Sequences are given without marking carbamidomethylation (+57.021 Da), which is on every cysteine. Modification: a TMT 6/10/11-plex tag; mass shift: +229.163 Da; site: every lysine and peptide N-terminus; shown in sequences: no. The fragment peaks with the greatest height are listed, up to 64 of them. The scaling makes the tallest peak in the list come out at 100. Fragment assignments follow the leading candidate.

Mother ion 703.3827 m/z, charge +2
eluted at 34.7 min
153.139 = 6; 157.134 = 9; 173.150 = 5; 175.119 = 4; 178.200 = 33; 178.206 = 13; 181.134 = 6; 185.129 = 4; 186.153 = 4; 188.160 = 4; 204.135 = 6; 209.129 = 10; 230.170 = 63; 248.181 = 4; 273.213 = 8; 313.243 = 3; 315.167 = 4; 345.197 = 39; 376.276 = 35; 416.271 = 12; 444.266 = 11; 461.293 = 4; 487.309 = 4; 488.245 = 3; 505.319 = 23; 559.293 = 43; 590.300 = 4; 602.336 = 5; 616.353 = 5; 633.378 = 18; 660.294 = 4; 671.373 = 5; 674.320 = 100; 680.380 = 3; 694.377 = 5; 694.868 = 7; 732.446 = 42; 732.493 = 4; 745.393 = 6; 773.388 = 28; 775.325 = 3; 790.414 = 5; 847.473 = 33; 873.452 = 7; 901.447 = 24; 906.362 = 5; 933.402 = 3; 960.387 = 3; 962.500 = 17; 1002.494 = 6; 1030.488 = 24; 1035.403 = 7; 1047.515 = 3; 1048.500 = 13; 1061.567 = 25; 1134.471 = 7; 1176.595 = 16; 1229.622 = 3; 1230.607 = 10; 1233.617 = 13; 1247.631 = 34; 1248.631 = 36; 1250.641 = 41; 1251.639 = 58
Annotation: [(230.170, "tag ion"), (345.197, "b1"), (376.276, "y1"), (416.271, "a2"), (444.266, "b2"), (487.309, "y2-H2O"), (505.319, "y2"), (559.293, "b3"), (616.353, "y3-NH3"), (633.378, "y3"), (674.320, "b4"), (694.377, "parent-H2O++"), (694.868, "parent-NH3++"), (732.446, "y4"), (745.393, "a5"), (773.388, "b5"), (847.473, "y5"), (873.452, "a6"), (901.447, "b6"), (962.500, "y6"), (1002.494, "a7"), (1030.488, "b7"), (1061.567, "y7")]
Matches: {"DVDDVQEK": "firm, 99%"}
Chemical formula: C54[13C]8H102N12[15N]2O22
Error: +0.4 ppm
Intensity explained: 58%
Bond coverage: 7 of 7
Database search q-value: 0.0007
Protein's organism: Mus musculus
Observed mass: 1404.751 Da

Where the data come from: Sample from Mus musculus. Experimental condition: run type: fraction series; material: liver; genotype: Hlcs floxed; time: 24 h fasted; tmt mix: eGFP-injected control and iCre-injected Hlcs liver knockout; fraction: 7. Proteins were subjected to digestion with trypsin. Spectra from Orbitrap Fusion Lumos, fragmentation method HCD.